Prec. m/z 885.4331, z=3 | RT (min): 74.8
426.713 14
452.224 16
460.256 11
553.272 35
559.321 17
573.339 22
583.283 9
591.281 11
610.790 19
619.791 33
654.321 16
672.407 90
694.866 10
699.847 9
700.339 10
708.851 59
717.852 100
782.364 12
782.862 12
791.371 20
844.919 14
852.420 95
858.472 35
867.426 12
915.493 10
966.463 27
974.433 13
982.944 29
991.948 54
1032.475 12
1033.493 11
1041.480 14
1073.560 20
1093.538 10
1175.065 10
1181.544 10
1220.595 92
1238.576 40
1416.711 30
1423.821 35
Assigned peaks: 426.713: y7++, 452.224: y3, 460.256: b5, 553.272: y4, 573.339: b6, 591.281: y11++, 610.790: y12-H2O++, 619.791: y12++, 654.321: y5, 672.407: b7, 708.851: y14-H2O++, 717.852: y14++, 782.364: y15-H2O++, 782.862: y15-NH3++, 791.371: y15++, 852.420: y7, 858.472: b9, 915.493: b10, 966.463: y8, 982.944: y20-H2O++, 991.948: y20++, 1032.475: y21-H2O++, 1041.480: y21++, 1073.560: b12, 1181.544: y11, 1220.595: b13, 1238.576: y12, 1416.711: b15
Call: IGAFALVGEGSAM[+15.9949]PVGGGTNPTTTYNR - 99%
Modified residues: oxidation on M13
Monoisotopic mass: 2653.2806 Da
Precursor mass error: -1.2 ppm
Explained intensity: 85%
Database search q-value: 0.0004
Observed mass: 2653.277 Da
Order not fixed by the main ion series: I1-A5, G8-E9, S11-A12, P14-V15, G17-T19, P21-T22, Y25-R27

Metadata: The sample: organism: acid mine drainage microbial community; material: biofilm; time: time point 0; setting: laboratory bioreactor, 40 °C, aerobic. The peptides result from digestion with trypsin. Instrument: LTQ Orbitrap Velos; fragmentation: CID.